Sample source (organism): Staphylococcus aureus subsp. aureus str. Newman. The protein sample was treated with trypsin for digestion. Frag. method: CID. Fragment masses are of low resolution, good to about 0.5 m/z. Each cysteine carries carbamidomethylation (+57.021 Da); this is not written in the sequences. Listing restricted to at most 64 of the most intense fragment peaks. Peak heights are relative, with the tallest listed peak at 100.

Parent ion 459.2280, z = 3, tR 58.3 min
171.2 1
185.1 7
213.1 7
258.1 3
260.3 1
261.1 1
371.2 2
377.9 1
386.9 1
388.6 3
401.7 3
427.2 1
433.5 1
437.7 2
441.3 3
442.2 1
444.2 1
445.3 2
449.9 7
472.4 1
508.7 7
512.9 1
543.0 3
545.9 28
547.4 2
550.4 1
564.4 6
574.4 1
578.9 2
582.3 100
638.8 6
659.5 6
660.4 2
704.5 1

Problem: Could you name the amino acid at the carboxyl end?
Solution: Arginine, R.

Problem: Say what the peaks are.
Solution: y6++ 401.7, y8++ 508.7, y9++ 582.3, y10++ 638.8, b2 213.1, b4-H2O 441.3, a2 185.1, b4-H2O isotope 442.2

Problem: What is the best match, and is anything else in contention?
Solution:
#1 VLFVDDHEM(+15.99)VR | 98%

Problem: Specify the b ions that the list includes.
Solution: b2.

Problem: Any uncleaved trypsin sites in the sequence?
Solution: Zero missed sites.